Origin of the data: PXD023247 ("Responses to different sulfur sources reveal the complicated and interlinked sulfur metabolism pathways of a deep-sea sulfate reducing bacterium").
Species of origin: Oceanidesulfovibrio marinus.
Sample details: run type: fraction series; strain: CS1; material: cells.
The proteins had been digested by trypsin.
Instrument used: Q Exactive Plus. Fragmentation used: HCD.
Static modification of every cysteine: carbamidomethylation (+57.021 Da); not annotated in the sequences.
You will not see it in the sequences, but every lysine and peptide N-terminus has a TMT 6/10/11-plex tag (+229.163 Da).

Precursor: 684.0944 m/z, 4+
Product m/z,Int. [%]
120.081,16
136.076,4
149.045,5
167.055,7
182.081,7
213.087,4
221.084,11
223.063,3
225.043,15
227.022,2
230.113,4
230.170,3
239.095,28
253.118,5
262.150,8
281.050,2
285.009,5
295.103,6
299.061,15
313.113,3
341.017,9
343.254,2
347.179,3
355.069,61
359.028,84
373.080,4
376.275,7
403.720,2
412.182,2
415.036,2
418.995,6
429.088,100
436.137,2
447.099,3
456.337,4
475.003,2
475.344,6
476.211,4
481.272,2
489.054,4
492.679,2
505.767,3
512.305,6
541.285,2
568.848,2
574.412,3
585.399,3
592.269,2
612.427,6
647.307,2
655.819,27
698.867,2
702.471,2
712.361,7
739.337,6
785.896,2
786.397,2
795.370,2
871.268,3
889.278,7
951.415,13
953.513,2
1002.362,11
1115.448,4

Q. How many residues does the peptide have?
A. 23 residues.

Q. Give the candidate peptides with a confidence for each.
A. HNPDLFGANDLFLVPDFGASDSR
Confidence in the match: very strong

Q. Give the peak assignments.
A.
120.081 → immonium F
230.170 → whole tag
262.150 → y(2)
347.179 → b(4)^2+
403.720 → b(5)^2+
476.211 → y(9)^2+
481.272 → b(2)
505.767 → b(7)^2+
541.285 → b(8)^2+
592.269 → y(6)
647.307 → b(10)-NH3^2+
655.819 → b(10)^2+
712.361 → b(11)^2+
739.337 → y(7)
785.896 → b(12)^2+
786.397 → b(12)^2+ iso1
951.415 → y(9)

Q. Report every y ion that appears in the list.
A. y2, y6, y7 and y9.

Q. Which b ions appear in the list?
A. b2, b4, b5, b7, b8, b10, b11 and b12.

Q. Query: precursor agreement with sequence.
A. The theoretical value, m/z 684.0922, yields a relative error of +3.2 ppm.